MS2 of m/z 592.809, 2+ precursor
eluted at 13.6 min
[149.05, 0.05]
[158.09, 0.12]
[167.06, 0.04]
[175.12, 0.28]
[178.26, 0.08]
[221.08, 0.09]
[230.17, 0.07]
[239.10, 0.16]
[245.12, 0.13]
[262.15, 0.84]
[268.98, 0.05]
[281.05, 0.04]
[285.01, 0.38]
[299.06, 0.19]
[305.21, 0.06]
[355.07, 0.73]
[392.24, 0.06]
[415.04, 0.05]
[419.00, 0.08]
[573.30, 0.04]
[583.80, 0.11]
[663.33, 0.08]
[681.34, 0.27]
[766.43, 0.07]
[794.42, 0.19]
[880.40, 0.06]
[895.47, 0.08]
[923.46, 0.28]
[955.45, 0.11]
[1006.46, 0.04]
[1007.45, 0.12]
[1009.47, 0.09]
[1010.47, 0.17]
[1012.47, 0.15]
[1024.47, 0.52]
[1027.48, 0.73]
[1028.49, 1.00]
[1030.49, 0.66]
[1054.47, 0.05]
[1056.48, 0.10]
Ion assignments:
175.12	y1 +R
262.15	y2 +S
392.24	b1 +[+304.2071]-S
681.34	b4 +SDS
794.42	b5 +L
923.46	b6 +E
158.09	y1-NH3
245.12	y2-NH3
573.30	y5-H2O
663.33	b4-H2O
766.43	a5
895.47	a6
583.80	prec-H2O^2
305.21	tag ion
Likeliest peptide: [+304.2071]-SSDSLESR, secure
Theoretical neutral mass: 1183.6005 Da | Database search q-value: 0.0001 | Protein: Torsin-1A-interacting protein 1 (Tor1aip1, Q921T2) | Residues: 252-259 | Taxon: Mus musculus | Observed mass: 1183.603 Da | Order taken from the database: S2-S4

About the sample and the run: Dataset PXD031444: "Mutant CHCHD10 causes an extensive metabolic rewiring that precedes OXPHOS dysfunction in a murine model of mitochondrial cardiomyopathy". Sample species: Mus musculus. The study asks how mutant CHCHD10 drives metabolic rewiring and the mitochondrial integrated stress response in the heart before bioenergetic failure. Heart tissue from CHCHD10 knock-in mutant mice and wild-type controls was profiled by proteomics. Sample conditions: material: heart. Protease: trypsin. The spectra come from Orbitrap Fusion Lumos, and fragmentation was by HCD.